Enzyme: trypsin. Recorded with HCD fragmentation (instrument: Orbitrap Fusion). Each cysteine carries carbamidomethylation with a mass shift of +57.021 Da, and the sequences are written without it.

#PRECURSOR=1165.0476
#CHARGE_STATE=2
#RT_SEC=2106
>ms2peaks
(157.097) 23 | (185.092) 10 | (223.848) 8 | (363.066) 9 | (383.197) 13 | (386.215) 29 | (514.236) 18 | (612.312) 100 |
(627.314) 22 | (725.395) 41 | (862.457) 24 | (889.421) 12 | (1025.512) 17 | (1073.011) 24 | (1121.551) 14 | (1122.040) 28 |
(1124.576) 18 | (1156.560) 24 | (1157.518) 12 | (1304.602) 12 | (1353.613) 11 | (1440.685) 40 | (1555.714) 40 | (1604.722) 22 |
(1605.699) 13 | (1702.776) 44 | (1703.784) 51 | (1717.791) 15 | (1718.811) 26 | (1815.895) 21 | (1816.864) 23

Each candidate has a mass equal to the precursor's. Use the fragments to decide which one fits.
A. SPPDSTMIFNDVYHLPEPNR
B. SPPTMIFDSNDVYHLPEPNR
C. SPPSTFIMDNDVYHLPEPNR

Option B: SPPTMIFDSNDVYHLPEPNR.

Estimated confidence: secure
Assigned peaks: a2 (157.10) | b2 (185.09) | b4 (383.20) | y3 (386.22) | b5 (514.24) | y5 (612.31) | b6 (627.31) | y6 (725.40) | y7 (862.46) | b8 (889.42) | y8 (1025.51) | y18++ (1073.01) | y19++ (1121.55) | y9 (1124.58) | b12 (1304.60) | y12 (1440.69) | y13 (1555.71) | b14 (1604.72) | y14 (1702.78) | y14 M+1 (1703.78) | b15 (1717.79) | y15 (1815.90)